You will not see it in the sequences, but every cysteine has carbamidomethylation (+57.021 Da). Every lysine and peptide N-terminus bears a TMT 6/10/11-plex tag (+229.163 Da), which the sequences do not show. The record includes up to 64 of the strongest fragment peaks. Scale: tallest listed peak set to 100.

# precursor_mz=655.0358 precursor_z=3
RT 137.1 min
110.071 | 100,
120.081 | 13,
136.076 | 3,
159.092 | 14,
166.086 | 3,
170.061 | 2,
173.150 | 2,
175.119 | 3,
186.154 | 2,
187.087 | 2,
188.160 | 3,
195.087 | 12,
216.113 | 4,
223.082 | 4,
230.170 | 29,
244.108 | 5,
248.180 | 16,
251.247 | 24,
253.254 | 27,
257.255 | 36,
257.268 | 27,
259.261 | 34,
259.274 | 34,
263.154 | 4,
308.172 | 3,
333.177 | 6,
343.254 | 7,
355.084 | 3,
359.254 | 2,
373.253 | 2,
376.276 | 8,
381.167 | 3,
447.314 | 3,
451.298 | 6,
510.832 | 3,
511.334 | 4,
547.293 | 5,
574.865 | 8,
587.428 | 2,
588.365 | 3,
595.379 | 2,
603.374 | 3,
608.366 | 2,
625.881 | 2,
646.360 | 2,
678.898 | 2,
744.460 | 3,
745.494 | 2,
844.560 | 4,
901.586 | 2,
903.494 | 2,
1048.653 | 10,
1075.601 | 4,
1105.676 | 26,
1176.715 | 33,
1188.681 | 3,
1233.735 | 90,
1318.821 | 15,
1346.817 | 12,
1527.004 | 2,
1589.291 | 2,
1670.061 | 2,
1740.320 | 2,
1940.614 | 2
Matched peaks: 110.071 -> immonium H, 120.081 -> immonium F, 159.092 -> immonium W, 166.086 -> y1, 195.087 -> internal-HG, 216.113 -> internal-GW-CO, 230.170 -> intact tag, 244.108 -> internal-GW, 308.172 -> internal-GLH, 373.253 -> b3++, 381.167 -> internal-HGW, 451.298 -> b5++, 587.428 -> b1, 608.366 -> b9-H2O++, 745.494 -> b3, 844.560 -> b4, 901.586 -> b5, 1048.653 -> b6, 1105.676 -> b7, 1176.715 -> b8, 1233.735 -> b9, 1318.821 -> a10, 1346.817 -> b10
Possible sequences:
1. KGTVGFGAGLHGWAF [99%]
Modified residues: only the fixed ones
Chemical formula: C88[13C]8H141N21[15N]2O21
Cleavages seen: 10 of 14
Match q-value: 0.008
Protein match: Elongation factor 2 (MGAL_10B026869, A0A8B6EYD8)
Location: 211-225
Organism: Mytilus galloprovincialis
Neutral mass: 1962.086 Da
Termini: one end was not made by the enzyme

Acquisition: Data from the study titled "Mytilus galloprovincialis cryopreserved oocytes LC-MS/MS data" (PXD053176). The sample originates from Mytilus galloprovincialis. Sample conditions: material: oocytes; multiplexed conditions: seawater control, DMSO 1.5 M, ethylene glycol 1.5 M, each cryoprotectant with flash freezing or monitored slow freezing; fraction: 8. Enzymatic digestion was performed using trypsin. Instrument: LTQ Orbitrap Elite.